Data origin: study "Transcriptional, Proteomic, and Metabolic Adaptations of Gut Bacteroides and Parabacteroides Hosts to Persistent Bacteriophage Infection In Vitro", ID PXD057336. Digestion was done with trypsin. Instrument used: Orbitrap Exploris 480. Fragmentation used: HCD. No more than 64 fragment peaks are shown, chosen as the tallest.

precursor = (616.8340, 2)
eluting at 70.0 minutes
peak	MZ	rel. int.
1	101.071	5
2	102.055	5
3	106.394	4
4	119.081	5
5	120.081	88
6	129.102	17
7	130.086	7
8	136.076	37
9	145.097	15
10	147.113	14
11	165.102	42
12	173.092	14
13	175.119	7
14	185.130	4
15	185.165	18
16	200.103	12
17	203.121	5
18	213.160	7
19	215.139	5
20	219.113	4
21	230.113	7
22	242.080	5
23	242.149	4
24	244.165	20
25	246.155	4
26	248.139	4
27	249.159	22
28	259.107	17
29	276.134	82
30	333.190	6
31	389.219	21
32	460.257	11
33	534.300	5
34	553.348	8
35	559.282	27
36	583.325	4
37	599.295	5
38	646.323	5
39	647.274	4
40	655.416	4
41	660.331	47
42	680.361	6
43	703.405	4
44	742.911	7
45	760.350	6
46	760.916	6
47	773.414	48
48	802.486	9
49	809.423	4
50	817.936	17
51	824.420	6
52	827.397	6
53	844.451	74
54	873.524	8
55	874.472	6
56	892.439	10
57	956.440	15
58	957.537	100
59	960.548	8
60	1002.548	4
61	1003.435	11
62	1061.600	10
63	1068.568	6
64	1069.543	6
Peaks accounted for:
  101.07 imm. Q
  102.06 imm. E
  120.08 imm. F
  175.12 y1
  185.13 int LA
  215.14 int IT
  242.15 int QL
  248.14 a2
  259.11 b2-NH3
  276.13 b2
  333.19 y3
  389.22 b3
  460.26 b4
  534.30 y10-H2O^2
  559.28 y5
  660.33 y6
  773.41 y7
  844.45 y8
  957.54 y9
  1068.57 y10-NH3
Assignment: FQLAITPEGTR
Match probability: 0.99
PTMs: none
Precursor mass error: -2.1 ppm
Matched intensity: 56%
Bond coverage: 7 of 10
Precursor neutral mass: 1231.653 Da
Probable co-eluting peptide: TATSAFLQGIPK (2+), giving y1 147.11, b2 173.09, y2 244.17, y6 655.42, y7 802.49, y8 873.52, y9 960.55, y10 1061.60